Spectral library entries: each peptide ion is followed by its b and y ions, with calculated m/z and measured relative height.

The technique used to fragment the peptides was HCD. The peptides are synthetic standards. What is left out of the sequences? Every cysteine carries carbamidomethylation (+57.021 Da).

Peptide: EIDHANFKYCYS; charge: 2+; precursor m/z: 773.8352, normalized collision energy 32
1118.526 <24%> = b9
1052.451 <28%> = y8
981.413 <32%> = y7
955.463 <41%> = b8
867.371 <20%> = y6
827.368 <100%> = b7
721.314 <31%> = b11^2
720.302 <34%> = y5
680.300 <49%> = b6
652.772 <34%> = y10^2
639.782 <32%> = b10^2
595.258 <43%> = y9^2
566.257 <54%> = b5
559.767 <30%> = b9^2
495.220 <61%> = b4
429.144 <36%> = y3
269.113 <32%> = y2

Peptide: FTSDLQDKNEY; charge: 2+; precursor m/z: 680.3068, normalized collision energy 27
1212.538 <18%> = y10
1178.532 <29%> = b10
1111.490 <100%> = y9
1049.490 <22%> = b9
1024.458 <23%> = y8
935.447 <11%> = b8
909.431 <28%> = y7
807.352 <10%> = b7
796.347 <36%> = y6
692.325 <8%> = b6
668.289 <40%> = y5
606.773 <4%> = y10^2
589.770 <29%> = b10^2
564.266 <12%> = b5
556.249 <2%> = y9^2
553.262 <19%> = y4
525.249 <8%> = b9^2
455.219 <2%> = y7^2
451.182 <26%> = b4
425.167 <5%> = y3
336.155 <2%> = b3
311.124 <4%> = y2
249.123 <78%> = b2
182.081 <43%> = y1

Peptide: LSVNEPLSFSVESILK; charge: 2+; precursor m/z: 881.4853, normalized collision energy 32
1561.847 <1%> = y14
1462.779 <12%> = y13
1348.736 <10%> = y12
1219.693 <100%> = y11
1122.641 <9%> = y10
1009.556 <26%> = y9
922.524 <15%> = y8
775.456 <18%> = y7
753.414 <2%> = b7
688.424 <6%> = y6
640.330 <9%> = b6
610.350 <14%> = y11^2
589.356 <12%> = y5
543.277 <14%> = b5
460.313 <12%> = y4
414.235 <8%> = b4
373.281 <3%> = y3
300.192 <1%> = b3
260.197 <12%> = y2
201.123 <16%> = b2
147.113 <9%> = y1

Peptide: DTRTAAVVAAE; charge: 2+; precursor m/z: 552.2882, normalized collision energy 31
956.516 <18%> = b10
885.479 <65%> = b9
814.442 <80%> = b8
715.373 <100%> = b7
616.305 <16%> = b6
545.268 <3%> = b5
443.243 <17%> = b9^2
407.725 <46%> = b8^2
389.203 <5%> = y4
358.190 <19%> = b7^2
308.656 <2%> = b6^2
290.135 <15%> = y3
219.098 <67%> = y2
148.060 <61%> = y1

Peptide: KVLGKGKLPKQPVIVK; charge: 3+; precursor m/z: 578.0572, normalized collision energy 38
1206.793 <9%> = y11
1021.677 <13%> = y9
908.593 <61%> = y8
824.572 <17%> = b8
811.540 <9%> = y7
802.535 <9%> = y15^2
793.529 <4%> = b15^2
753.000 <22%> = y14^2
743.995 <9%> = b14^2
711.488 <13%> = b7
696.458 <30%> = y13^2
687.453 <22%> = b13^2
683.445 <13%> = y6
667.948 <4%> = y12^2
637.919 <9%> = b12^2
603.900 <9%> = y11^2
589.393 <13%> = b11^2
583.393 <13%> = b6
555.386 <83%> = y5
526.371 <17%> = b5
525.363 <13%> = b10^2
454.800 <17%> = y8^2
412.789 <4%> = b8^2
398.276 <9%> = b4
359.265 <30%> = y3
341.255 <13%> = b3
246.181 <70%> = y2
228.171 <30%> = b2
147.113 <100%> = y1

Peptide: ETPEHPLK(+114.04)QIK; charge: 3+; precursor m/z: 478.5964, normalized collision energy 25
977.589 <2%> = y7
840.530 <12%> = y6
652.870 <2%> = y10^2
630.393 <3%> = y4
602.346 <100%> = y9^2
553.819 <7%> = y8^2
489.298 <13%> = y7^2
420.769 <8%> = y6^2
231.098 <4%> = b2
147.113 <3%> = y1

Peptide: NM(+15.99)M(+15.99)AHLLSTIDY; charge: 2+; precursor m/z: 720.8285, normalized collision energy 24
1259.576 <14%> = b11
1179.571 <4%> = y10
1144.549 <24%> = b10
1031.465 <30%> = b9
961.499 <1%> = y8
930.417 <22%> = b8
843.385 <52%> = b7
730.301 <16%> = b6
711.356 <4%> = y6
630.292 <100%> = b11^2
617.217 <6%> = b5
598.272 <14%> = y5
572.778 <8%> = b10^2
516.236 <29%> = b9^2
511.240 <6%> = y4
480.158 <2%> = b4
465.712 <14%> = b8^2
422.196 <22%> = b7^2
410.192 <13%> = y3
409.121 <3%> = b3
365.654 <4%> = b6^2
297.108 <87%> = y2
262.086 <7%> = b2
182.081 <27%> = y1

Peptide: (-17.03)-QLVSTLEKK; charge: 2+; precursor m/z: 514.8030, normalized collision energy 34
804.483 <13%> = y7
705.414 <100%> = y6
625.356 <1%> = b6
618.382 <32%> = y5
517.334 <22%> = y4
512.271 <2%> = b5
459.287 <1%> = y8^2
411.224 <7%> = b4
404.250 <11%> = y3
402.745 <19%> = y7^2
353.211 <22%> = y6^2
324.192 <23%> = b3
309.695 <3%> = y5^2
275.208 <32%> = y2
225.123 <7%> = b2
147.113 <11%> = y1

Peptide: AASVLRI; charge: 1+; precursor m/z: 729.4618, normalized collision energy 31
598.367 <100%> = b6
500.355 <17%> = y4
442.266 <33%> = b5
401.287 <8%> = y3
329.182 <75%> = b4
288.203 <25%> = y2
230.114 <50%> = b3

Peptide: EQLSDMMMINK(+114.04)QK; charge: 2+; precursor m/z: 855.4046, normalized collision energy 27
1452.701 <61%> = y11
1339.617 <96%> = y10
1252.585 <64%> = y9
1137.558 <54%> = y8
1006.517 <62%> = y7
875.477 <64%> = y6
744.436 <47%> = y5
631.352 <94%> = y4
517.309 <43%> = y3
371.193 <45%> = b3
258.108 <100%> = b2

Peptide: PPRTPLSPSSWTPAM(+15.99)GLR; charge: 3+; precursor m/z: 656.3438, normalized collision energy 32
1307.674 <2%> = b12
1218.594 <4%> = y11
1206.627 <4%> = b11
1121.541 <6%> = y10
1034.509 <10%> = y9
1020.547 <9%> = b10
947.477 <14%> = y8
935.486 <6%> = y17^2
933.515 <4%> = b9
761.397 <36%> = y7
749.430 <29%> = b7
662.398 <15%> = b6
660.350 <100%> = y6
654.341 <10%> = b12^2
609.800 <8%> = y11^2
603.817 <9%> = b11^2
563.297 <8%> = y5
510.777 <12%> = b10^2
492.260 <4%> = y4
467.261 <13%> = b9^2
452.262 <3%> = b4
423.745 <8%> = b8^2
381.202 <10%> = y7^2
375.219 <11%> = b7^2
351.214 <4%> = b3
345.224 <4%> = y3
331.703 <4%> = b6^2
330.679 <33%> = y6^2
175.119 <8%> = y1

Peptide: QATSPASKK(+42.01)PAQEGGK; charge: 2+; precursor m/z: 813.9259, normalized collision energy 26
1366.696 <8%> = b13
1326.701 <16%> = y13
1239.669 <76%> = y12
1071.579 <12%> = y10
984.547 <7%> = y9
941.505 <27%> = b9
856.452 <33%> = y8
749.897 <22%> = y15^2
714.378 <45%> = y14^2
686.347 <100%> = y7
663.854 <40%> = y13^2
620.338 <57%> = y12^2
518.257 <7%> = y5
390.198 <11%> = y4
388.183 <13%> = b4
301.151 <8%> = b3
261.156 <25%> = y3
200.103 <20%> = b2

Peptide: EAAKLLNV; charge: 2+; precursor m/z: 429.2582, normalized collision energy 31
740.430 <12%> = b7
728.466 <9%> = y7
657.429 <32%> = y6
626.387 <18%> = b6
586.392 <18%> = y5
513.303 <21%> = b5
458.297 <3%> = y4
400.219 <12%> = b4
345.213 <6%> = y3
272.124 <6%> = b3
232.129 <56%> = y2
201.087 <15%> = b2
118.086 <100%> = y1